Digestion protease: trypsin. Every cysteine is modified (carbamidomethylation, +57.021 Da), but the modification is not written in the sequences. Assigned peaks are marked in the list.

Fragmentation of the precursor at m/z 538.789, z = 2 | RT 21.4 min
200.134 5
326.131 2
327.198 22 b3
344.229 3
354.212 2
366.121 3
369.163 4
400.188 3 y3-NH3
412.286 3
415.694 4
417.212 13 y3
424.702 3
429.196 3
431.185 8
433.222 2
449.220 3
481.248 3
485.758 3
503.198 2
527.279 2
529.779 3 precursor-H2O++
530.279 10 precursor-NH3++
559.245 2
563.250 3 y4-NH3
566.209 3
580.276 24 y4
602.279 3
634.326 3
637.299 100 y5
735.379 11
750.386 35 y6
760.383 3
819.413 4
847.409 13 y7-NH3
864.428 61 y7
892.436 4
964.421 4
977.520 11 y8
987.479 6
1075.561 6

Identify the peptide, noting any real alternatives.
* VLNIGYQNR (confidence 99%)